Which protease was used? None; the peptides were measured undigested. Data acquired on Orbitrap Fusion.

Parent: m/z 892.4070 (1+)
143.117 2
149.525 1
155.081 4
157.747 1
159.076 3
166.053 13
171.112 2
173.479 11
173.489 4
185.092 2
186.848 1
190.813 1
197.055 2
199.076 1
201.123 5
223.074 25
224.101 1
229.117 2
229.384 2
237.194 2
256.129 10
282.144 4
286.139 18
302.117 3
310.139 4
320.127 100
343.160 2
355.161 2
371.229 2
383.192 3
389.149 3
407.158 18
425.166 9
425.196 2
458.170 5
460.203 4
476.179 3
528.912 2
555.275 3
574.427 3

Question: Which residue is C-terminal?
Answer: M = methionine.

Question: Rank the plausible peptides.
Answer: {"GLDISSPGM(+15.99)": "firm, 99%"}

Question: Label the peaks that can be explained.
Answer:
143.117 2 a2
149.525 1 none
155.081 4 PG internal
157.747 1 none
159.076 3 y2-CH4SO
166.053 13 y1
171.112 2 b2
173.479 11 none
173.489 4 none
185.092 2 SP internal
186.848 1 none
190.813 1 none
197.055 2 none
199.076 1 none
201.123 5 IS internal
223.074 25 y2
224.101 1 none
229.117 2 LD internal
229.384 2 none
237.194 2 none
256.129 10 y3-CH4SO
282.144 4 none
286.139 18 b3
302.117 3 y3-H2O
310.139 4 none
320.127 100 y3
343.160 2 y4-CH4SO
355.161 2 none
371.229 2 none
383.192 3 none
389.149 3 y4-H2O
407.158 18 y4
425.166 9 none
425.196 2 none
458.170 5 none
460.203 4 none
476.179 3 y5-H2O
528.912 2 none
555.275 3 b6-H2O
574.427 3 none

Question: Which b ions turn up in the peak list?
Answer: b2 and b3.

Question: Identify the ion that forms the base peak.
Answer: That peak, m/z 320.127, is y3: the last 3 residues (PGM), charge 1+.